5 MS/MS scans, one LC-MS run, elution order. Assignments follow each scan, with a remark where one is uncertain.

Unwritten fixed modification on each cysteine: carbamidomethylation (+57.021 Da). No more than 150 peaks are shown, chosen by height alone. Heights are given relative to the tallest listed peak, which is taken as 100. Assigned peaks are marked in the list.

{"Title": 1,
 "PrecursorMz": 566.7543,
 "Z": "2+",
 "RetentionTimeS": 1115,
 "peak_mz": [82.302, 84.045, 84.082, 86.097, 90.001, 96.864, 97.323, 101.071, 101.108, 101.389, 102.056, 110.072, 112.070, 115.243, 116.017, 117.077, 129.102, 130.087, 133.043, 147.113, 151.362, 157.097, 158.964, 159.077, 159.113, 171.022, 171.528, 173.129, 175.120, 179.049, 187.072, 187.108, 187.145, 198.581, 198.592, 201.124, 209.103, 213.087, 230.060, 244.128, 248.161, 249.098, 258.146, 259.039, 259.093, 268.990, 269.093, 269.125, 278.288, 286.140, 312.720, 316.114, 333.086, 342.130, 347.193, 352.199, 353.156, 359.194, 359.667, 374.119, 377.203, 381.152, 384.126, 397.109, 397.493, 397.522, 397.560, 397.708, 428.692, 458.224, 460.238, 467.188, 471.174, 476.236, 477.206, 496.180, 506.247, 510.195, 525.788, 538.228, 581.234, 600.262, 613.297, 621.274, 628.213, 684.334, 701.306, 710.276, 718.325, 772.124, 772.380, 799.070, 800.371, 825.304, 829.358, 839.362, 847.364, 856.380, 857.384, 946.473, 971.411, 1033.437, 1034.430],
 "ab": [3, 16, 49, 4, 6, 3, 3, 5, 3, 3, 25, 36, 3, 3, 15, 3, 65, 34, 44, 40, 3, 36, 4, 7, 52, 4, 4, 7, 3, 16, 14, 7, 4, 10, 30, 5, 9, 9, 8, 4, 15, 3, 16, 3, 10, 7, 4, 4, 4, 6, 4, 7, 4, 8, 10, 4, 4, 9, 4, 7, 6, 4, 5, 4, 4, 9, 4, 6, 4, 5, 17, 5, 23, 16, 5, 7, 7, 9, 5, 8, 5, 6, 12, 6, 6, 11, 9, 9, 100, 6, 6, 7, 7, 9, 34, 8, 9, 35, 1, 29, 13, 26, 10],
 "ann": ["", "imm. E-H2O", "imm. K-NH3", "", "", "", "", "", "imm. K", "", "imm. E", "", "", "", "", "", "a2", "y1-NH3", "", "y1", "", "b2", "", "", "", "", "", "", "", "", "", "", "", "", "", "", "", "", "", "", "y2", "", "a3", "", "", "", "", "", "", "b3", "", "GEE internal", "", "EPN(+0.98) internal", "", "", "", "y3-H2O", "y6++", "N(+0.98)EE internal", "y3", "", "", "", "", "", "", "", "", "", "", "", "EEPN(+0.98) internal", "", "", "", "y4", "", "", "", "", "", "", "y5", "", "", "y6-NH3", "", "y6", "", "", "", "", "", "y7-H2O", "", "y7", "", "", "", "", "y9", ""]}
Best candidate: VGEEPN(+0.98)EETK, 99%
Protein: Sulfatase-modifying factor enzyme-like domain-containing protein (TPHV1_80003, A0A0B7H1Y9) | Neutral mass: 1131.494 Da

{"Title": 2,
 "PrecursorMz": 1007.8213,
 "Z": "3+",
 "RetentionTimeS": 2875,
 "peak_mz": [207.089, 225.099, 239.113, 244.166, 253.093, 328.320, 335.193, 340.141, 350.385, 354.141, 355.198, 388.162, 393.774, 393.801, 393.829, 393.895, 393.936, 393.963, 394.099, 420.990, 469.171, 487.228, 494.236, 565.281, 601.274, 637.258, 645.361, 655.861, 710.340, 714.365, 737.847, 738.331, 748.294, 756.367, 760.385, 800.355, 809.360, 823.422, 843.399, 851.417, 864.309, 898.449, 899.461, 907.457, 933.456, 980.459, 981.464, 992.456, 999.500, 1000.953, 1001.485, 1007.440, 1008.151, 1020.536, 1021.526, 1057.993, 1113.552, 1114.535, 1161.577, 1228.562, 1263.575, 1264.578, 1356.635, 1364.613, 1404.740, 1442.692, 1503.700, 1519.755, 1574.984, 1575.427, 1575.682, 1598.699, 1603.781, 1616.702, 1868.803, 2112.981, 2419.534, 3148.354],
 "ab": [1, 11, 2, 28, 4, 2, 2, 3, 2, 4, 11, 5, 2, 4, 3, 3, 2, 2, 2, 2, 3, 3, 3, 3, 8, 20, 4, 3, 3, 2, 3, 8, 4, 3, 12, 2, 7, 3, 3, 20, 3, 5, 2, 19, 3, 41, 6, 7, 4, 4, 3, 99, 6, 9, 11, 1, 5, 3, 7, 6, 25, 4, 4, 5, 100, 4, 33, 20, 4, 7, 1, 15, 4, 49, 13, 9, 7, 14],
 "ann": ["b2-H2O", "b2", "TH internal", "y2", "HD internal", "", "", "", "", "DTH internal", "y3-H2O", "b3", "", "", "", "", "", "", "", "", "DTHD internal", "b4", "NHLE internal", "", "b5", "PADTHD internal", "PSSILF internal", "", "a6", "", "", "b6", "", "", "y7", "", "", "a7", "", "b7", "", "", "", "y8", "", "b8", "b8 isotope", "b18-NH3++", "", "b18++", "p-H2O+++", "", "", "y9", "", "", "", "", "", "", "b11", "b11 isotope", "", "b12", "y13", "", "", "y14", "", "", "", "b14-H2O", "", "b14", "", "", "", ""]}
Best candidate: HSYVNHLEPADTHDPSSILFSSNVEPK selected as M+1, 99%
Protein: Signal peptidase I (lepB, A0A0B7GS14) | Neutral mass: 3020.442 Da (M+1 peak)

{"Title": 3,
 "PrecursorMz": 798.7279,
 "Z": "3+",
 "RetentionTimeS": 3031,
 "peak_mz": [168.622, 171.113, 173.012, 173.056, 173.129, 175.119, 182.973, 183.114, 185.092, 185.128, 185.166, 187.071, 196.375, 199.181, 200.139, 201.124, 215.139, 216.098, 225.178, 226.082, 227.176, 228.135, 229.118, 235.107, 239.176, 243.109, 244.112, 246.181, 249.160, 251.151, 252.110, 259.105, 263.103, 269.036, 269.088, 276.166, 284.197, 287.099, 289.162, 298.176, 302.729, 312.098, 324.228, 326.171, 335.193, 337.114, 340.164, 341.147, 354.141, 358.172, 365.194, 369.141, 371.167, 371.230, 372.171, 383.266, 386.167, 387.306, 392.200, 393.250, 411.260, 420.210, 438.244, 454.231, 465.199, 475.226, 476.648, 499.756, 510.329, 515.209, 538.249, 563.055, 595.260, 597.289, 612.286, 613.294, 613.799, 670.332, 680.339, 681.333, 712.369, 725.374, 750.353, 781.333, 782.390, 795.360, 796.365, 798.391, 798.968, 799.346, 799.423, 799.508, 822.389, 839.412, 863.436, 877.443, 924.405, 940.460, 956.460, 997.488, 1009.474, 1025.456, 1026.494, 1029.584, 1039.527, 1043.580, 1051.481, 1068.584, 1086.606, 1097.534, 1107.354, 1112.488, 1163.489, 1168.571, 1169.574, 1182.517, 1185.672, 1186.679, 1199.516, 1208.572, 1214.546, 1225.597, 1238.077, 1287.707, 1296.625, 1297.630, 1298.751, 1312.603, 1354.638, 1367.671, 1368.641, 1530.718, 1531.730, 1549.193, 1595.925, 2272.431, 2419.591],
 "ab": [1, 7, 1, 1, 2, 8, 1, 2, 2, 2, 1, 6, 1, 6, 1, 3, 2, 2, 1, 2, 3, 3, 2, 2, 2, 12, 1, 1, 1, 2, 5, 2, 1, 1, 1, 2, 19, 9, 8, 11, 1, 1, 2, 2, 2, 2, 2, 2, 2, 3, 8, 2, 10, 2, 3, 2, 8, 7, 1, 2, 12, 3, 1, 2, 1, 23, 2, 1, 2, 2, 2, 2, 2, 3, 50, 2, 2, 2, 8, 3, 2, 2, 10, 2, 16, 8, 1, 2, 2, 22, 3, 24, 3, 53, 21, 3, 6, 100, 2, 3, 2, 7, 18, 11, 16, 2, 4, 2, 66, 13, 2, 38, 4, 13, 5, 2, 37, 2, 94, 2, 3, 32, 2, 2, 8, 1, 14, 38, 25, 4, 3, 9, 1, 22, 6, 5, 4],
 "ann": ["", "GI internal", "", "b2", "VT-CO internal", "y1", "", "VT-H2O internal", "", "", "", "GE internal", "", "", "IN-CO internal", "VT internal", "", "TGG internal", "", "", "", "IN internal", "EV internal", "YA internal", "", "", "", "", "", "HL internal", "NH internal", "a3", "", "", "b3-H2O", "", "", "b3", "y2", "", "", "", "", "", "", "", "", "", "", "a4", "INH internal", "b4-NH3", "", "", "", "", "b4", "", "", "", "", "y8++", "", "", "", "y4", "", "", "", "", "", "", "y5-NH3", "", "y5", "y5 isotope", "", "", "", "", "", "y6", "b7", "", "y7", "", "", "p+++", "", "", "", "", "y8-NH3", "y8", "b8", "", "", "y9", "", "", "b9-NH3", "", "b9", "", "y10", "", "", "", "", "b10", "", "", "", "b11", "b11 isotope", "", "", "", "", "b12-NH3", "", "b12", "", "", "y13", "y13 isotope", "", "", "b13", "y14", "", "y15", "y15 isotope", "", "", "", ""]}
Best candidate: N(+0.98)GNVINHLYAAGEVTGGIHGENR selected as M+1, 60%; or NGN(+0.98)VINHLYAAGEVTGGIHGENR selected as M+1, 30%
Protein: Urocanate reductase (FUT82_04145, A0A0B7GRK1) | Neutral mass: 2393.162 Da (M+1 peak)

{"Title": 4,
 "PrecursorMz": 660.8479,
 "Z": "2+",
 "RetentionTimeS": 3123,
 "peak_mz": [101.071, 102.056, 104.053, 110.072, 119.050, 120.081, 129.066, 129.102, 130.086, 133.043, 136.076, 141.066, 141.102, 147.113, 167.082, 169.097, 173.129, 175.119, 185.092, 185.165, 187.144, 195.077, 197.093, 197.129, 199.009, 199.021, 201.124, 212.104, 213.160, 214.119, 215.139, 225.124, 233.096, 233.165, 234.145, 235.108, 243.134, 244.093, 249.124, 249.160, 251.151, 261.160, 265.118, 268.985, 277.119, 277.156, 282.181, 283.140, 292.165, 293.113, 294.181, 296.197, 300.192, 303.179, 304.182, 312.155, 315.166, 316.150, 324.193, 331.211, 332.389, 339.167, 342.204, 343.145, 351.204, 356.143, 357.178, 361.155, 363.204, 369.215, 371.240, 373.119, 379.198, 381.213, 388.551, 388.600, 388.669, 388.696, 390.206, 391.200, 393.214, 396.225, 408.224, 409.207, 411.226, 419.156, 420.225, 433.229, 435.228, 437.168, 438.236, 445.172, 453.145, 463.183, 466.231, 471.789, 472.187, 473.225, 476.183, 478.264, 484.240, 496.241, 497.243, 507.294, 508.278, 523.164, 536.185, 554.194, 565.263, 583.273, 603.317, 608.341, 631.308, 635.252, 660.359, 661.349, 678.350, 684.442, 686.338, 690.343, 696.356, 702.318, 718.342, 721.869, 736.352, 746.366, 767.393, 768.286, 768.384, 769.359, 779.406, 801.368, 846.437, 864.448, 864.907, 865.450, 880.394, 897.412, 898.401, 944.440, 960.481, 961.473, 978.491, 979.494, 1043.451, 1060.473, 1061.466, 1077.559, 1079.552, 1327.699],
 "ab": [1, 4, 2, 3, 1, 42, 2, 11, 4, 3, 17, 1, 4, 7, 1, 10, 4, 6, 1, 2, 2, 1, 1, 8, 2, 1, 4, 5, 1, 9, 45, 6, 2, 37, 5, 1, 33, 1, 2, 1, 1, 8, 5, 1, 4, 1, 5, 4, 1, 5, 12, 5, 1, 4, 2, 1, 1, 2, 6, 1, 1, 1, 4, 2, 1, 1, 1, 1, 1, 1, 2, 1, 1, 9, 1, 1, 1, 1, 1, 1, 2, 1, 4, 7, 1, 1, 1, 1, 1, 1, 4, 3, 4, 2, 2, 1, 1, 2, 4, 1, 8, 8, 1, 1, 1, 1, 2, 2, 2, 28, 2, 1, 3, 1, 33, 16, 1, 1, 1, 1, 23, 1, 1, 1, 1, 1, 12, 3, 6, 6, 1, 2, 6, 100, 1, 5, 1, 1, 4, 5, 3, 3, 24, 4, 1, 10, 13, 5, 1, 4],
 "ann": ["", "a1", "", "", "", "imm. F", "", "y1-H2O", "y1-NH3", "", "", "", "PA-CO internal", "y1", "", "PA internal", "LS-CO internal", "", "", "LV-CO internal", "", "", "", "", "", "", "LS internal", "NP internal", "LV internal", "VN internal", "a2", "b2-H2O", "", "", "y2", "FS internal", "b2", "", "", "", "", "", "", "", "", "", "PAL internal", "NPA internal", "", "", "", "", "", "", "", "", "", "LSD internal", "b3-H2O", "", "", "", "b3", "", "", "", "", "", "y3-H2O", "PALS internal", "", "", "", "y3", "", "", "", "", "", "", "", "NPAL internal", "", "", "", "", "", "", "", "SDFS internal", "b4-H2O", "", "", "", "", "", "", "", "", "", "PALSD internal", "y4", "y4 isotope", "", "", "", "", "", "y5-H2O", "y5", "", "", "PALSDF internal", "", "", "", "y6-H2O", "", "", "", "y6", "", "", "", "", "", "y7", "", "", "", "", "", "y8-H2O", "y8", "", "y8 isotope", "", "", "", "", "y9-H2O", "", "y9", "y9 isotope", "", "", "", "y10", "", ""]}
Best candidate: ELVNPALSDFSK selected as M+1, 99%
Neutral mass: 1319.681 Da (M+1 peak)

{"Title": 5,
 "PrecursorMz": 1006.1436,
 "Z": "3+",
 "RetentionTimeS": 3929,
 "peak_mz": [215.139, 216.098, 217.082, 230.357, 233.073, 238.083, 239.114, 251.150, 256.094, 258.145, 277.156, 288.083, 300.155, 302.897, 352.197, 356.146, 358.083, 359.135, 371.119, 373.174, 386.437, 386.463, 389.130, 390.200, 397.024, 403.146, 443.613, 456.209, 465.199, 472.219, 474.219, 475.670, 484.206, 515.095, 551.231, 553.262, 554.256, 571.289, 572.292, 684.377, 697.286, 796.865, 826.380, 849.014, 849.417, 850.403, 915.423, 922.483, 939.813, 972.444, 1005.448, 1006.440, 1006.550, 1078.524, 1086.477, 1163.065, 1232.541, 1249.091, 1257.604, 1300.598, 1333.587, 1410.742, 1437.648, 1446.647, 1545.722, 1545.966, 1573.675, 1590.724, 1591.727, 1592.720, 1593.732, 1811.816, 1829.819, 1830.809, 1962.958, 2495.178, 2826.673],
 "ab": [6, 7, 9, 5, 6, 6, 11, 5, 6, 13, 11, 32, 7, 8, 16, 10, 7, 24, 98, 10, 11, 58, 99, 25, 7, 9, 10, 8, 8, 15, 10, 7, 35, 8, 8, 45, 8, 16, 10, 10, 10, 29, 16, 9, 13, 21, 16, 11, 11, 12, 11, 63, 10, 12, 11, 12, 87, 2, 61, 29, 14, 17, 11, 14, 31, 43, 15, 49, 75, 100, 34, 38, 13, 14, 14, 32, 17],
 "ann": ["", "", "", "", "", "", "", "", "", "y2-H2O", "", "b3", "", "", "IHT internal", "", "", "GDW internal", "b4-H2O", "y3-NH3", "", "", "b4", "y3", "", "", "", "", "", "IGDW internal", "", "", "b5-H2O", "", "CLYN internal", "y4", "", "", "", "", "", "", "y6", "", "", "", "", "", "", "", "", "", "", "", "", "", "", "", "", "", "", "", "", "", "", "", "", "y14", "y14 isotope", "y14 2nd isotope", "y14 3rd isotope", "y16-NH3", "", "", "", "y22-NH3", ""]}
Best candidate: DGDTIGDWLVIHTPGHSEGSICLYNEK selected as M+3, 60%
Neutral mass: 3015.409 Da (M+3 peak)

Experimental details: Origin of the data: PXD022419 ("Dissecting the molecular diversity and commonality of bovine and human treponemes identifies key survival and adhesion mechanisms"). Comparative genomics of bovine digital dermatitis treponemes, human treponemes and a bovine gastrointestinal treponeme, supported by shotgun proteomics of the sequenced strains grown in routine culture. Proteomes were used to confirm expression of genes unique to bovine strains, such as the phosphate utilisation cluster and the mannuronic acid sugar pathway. Experimental condition: organism: Treponema phagedenis; material: cell pellet. Digestion enzyme: trypsin. Measured on Q Exactive.